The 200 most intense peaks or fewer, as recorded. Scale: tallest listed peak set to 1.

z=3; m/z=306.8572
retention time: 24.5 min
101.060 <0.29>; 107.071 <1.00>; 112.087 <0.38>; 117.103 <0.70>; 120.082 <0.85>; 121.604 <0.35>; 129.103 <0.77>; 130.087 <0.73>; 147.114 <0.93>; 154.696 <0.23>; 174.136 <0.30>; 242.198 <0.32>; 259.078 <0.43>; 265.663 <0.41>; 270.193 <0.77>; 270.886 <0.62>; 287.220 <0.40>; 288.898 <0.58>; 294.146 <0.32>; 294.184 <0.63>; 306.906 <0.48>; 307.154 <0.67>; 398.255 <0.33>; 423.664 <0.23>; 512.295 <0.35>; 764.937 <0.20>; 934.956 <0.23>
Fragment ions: [(147.114, "y1 +K"), (294.184, "y2 +F"), (270.193, "b2 +RL"), (398.255, "b3 +Q"), (512.295, "b4 +N"), (129.103, "y1-H2O"), (130.087, "y1-NH3"), (242.198, "a2"), (112.087, "Imm-R-NH3"), (120.082, "Imm-F")]
Top hit: RLQNIFK
Match probability: 98%
Calculated mass: 917.5447 Da | Error: +5.5 ppm | Matched intensity: 45% | Cleavages seen: 5 of 6 | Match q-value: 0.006 | Source protein: Small ribosomal subunit protein mS45 (MRPS35, P53292) | Precursor neutral mass: 917.550 Da

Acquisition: The sample comes from Saccharomyces cerevisiae. Conditions of this sample: material: mitochondria; genotype: fmp40 deletion; method: Orbitrap Exploris 480, DDA positive mode. Protease used: trypsin. Dissociation method: HCD.